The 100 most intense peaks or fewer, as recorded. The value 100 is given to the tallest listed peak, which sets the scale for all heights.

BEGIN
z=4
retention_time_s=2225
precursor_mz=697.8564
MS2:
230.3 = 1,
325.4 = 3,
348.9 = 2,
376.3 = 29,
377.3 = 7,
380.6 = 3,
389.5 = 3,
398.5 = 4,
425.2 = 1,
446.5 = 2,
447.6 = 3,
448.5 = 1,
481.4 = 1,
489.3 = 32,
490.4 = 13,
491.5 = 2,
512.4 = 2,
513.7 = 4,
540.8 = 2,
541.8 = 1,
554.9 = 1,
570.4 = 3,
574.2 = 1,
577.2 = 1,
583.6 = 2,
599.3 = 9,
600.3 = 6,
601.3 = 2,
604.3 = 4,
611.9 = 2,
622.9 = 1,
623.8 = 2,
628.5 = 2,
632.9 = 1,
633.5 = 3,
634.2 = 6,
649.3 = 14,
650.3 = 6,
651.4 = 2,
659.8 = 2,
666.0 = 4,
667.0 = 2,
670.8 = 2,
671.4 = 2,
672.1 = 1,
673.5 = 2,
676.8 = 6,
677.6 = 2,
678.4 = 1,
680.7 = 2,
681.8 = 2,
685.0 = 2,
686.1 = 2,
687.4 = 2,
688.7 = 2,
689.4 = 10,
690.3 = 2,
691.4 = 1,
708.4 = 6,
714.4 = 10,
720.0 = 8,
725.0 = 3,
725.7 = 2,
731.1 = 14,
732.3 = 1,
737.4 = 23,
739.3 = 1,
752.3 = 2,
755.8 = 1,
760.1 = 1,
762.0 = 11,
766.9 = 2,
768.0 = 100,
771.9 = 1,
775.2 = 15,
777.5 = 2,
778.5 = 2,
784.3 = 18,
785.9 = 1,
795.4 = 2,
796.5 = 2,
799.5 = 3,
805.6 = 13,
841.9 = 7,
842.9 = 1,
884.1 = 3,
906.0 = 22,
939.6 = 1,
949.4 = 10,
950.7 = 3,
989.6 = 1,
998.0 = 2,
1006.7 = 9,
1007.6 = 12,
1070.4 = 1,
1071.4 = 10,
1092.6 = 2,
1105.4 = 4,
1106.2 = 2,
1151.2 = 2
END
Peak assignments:
y1 +K[+229.1629]: 376.3
y2 +L: 489.3
y3 +C[+57.0215]: 649.3
b5: 599.3
b7 +PV: 795.4
b14²⁺: 784.3
b17²⁺ +DQS: 949.4
b18²⁺ +D: 1006.7
y1+i: 377.3
y2+i: 490.4
y3+i: 650.3
Interpretation: [+229.1629]-AAAGVPVVEGYHGEDQSDQC[+57.0215]LK[+229.1629]
Estimated probability: 99%
Next best: -
Formula: C114[13C]8H192N30[15N]2O40S; Calculated monoisotopic mass: 2787.3903 Da; Precursor mass error: +2.2 ppm; Matched intensity: 26%; Protein match: Methylcrotonoyl-CoA carboxylase subunit alpha, mitochondrial (MCCC1, Q96RQ3); Measured neutral mass: 2787.396 Da

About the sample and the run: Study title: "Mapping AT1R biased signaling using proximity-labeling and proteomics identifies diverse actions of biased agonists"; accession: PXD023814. The biological material was derived from Homo sapiens. The sample: material: cells (streptavidin-enriched proximity-labeled proteins); genotype: doxycycline-inducible AT1R-APEX overexpression; extract: biotin-streptavidin enrichment; method: TMT multiplexed labeling, Orbitrap. The protease used was trypsin. The spectra were recorded with CID fragmentation. MS2 resolution: low (0.5 m/z tolerance).